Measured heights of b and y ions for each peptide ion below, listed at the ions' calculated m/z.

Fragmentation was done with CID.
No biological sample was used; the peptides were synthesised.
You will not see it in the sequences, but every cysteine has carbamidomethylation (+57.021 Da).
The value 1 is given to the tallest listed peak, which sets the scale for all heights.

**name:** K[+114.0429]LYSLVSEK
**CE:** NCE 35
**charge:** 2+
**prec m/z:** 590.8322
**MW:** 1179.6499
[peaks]
276.155:0.010 [y2]  288.174:0.010 [y5++]  356.229:0.290 [b2]  363.187:0.210 [y3]  462.256:0.110 [y4]
469.763:0.020 [y8++]  517.779:0.020 [b8++]  519.293:0.230 [b3]  575.340:0.110 [y5]  606.325:0.040 [b4]
662.372:0.300 [y6]  719.409:0.060 [b5]  818.477:0.170 [b6]  825.435:1.000 [y7]  905.509:0.030 [b7]
938.519:0.090 [y8]  1034.552:0.050 [b8]

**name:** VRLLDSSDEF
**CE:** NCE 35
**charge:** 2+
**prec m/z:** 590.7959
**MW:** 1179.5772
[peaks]
166.086:0.020 [y1]  256.177:0.070 [b2]  295.129:0.050 [y2]  342.706:0.020 [b6++]  369.261:0.040 [b3]
386.222:0.010 [b7++]  410.156:0.050 [y3]  443.735:0.150 [b8++]  482.345:0.350 [b4]  497.188:0.120 [y4]
508.256:0.930 [b9++]  541.262:0.590 [y9++]  584.220:0.030 [y5]  597.372:0.210 [b5]  684.404:0.150 [b6]
699.247:0.120 [y6]  771.436:0.200 [b7]  812.331:0.040 [y7]  886.463:0.360 [b8]  925.415:0.120 [y8]
1015.505:1.000 [b9]

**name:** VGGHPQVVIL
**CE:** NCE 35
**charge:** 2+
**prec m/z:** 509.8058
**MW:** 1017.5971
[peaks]
245.186:0.190 [y2]  288.648:0.030 [b6++]  344.254:0.020 [y3]  351.178:0.030 [b4]  387.716:0.220 [b8++]
431.761:0.020 [y8++]  443.323:0.060 [y4]  444.259:1.000 [b9++]  460.272:0.020 [y9++]  576.289:0.020 [b6]
668.434:0.010 [y6]  675.357:0.090 [b7]  774.426:0.490 [b8]  887.510:0.230 [b9]

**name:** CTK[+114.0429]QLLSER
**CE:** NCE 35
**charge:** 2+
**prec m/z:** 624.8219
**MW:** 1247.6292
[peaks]
175.119:0.020 [y1]  252.642:0.010 [y4++]  262.086:0.040 [b2]  304.162:0.130 [y2]  373.187:0.040 [b5++]
391.194:1.000 [y3]  429.729:0.010 [b6++]  473.245:0.050 [b7++]  494.283:0.310 [y7++]  504.278:0.690 [y4]
537.766:0.040 [b8++]  544.807:0.150 [y8++]  617.362:0.420 [y5]  632.282:0.070 [b4]  745.366:0.610 [b5]
858.450:0.360 [b6]  945.482:0.060 [b7]  987.558:0.190 [y7]  1074.525:0.060 [b8]  1088.606:0.010 [y8]

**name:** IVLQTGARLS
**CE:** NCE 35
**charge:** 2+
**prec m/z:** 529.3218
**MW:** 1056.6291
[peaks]
213.160:0.182 [b2]  326.244:0.091 [b3]  366.704:1.000 [y7++]  420.259:0.455 [b8++]  423.246:0.636 [y8++]
454.302:0.182 [b4]  472.780:0.273 [y9++]  476.801:0.455 [b9++]  503.294:0.273 [y5]  555.350:0.091 [b5]
604.341:0.364 [y6]  732.400:0.273 [y7]  839.510:0.273 [b8]  845.484:0.545 [y8]

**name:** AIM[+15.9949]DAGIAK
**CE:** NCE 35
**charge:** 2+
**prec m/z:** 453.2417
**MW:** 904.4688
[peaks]
147.113:0.030 [y1]  185.128:0.200 [b2]  218.150:0.060 [y2]  331.234:0.020 [y3]  332.164:0.080 [b3]
361.181:0.280 [y7++]  388.255:0.060 [y4]  417.723:0.180 [y8++]  447.191:0.210 [b4]  459.293:0.040 [y5]
518.228:0.030 [b5]  574.320:0.220 [y6]  575.249:0.060 [b6]  688.333:0.050 [b7]  721.355:1.000 [y7]
759.371:0.040 [b8]

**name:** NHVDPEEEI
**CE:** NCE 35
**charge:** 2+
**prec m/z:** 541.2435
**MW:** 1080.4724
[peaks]
233.606:0.020 [b4++]  252.109:0.030 [b2]  261.145:0.130 [y2]  351.178:0.040 [b3]  390.187:0.030 [y3]
411.175:0.100 [b7++]  466.204:0.280 [b4]  475.696:1.000 [b8++]  484.222:0.170 [y8++]  519.230:0.170 [y4]
563.257:0.010 [b5]  616.282:0.110 [y5]  692.300:0.130 [b6]  731.309:0.060 [y6]  821.342:0.520 [b7]
950.385:0.260 [b8]  967.437:0.010 [y8]